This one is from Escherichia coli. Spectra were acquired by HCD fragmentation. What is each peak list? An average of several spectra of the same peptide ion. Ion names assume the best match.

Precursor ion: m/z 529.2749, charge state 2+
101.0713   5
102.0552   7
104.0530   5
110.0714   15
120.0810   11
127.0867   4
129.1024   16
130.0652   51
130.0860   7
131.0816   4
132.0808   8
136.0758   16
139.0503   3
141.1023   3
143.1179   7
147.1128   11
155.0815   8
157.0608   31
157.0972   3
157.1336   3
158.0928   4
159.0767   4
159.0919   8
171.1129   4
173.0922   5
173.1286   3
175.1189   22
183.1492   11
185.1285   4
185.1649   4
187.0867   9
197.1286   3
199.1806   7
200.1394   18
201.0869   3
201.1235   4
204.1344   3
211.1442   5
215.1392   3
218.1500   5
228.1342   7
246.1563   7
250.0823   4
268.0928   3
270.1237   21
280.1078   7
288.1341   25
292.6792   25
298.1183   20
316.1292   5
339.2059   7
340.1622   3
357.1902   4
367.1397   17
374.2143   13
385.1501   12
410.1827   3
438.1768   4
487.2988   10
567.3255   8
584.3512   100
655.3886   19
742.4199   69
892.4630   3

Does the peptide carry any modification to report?
None to report.

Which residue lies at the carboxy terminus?
R = arginine.

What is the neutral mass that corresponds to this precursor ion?
Applying (m/z − 1.00728) × 2 yields 1056.535 Da.

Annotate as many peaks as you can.
y1 175.1189, y2 246.1563, y3 374.2143, y4 487.2988, y5 584.3512, y5^2+ 292.6792, y6 655.3886, y7 742.4199, b2 316.1292, y1-NH3 158.0928, y3-NH3 357.1902, y5-NH3 567.3255, b2-H2O 298.1183, b3-H2O 385.1501, a1 102.0552, a2 288.1341, int SA-CO 131.0816, int SA 159.0767, int PI-CO 183.1492, int PI 211.1442, int PIQ 339.2059, Imm-Q 101.0713, Imm-W 159.0919

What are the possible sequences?
EWSAPIQAR - 0.99